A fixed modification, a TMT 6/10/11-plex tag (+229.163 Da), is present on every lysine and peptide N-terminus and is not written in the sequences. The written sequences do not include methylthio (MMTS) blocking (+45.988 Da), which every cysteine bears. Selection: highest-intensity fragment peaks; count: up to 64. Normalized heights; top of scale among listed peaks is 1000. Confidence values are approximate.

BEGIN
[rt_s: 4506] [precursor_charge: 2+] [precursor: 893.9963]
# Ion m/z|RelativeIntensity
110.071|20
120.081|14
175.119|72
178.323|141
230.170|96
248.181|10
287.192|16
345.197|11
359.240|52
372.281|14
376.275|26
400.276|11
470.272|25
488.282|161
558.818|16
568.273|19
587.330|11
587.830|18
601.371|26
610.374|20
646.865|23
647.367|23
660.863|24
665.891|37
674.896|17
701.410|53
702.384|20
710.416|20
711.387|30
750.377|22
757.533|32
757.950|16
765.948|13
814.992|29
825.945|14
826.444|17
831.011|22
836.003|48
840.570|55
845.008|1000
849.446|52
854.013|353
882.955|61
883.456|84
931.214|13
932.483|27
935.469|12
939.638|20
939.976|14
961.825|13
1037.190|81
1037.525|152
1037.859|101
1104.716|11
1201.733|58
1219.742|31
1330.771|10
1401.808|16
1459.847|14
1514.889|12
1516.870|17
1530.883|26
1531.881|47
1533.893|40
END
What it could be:
1. GLKT[Phospho]VFDEAIR (99%)
Mods: phosphorylation on T4
Calculated mass: 1785.9796 Da
Intensity explained: 53%
Neutral mass: 1785.978 Da
Residues whose order the peaks leave open: F6-D7, A9-I10
Fragment matches: y1 at 175.119, y3 at 359.240, y4 at 488.282, y6 at 750.377, y7 at 849.446, b1 at 287.192, b2 at 400.276, b3 at 757.533, y4-18 at 470.272, y8-98 at 932.483, b4-98 at 840.570, b5-98 at 939.638, b7-98 at 1201.733, b7-98^2 at 601.371, b8-98 at 1330.771, b8-98^2 at 665.891, b9-98 at 1401.808, b9-98^2 at 701.410, b10-98 at 1514.889, b10-98^2 at 757.950, a2 at 372.281, p-98^2 at 845.008, immonium F at 120.081, cleaved tag at 230.170

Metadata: The sample is from Mus musculus. Sample details: strain: C57BL/6J; material: quadriceps muscle; extract: TiO2 phosphopeptide enrichment (acetyl-lysine flow-through); sex: male; mixed groups: young, aged, aged + Corylin, pooled reference. Proteins were digested with trypsin. Run on Orbitrap Fusion Lumos.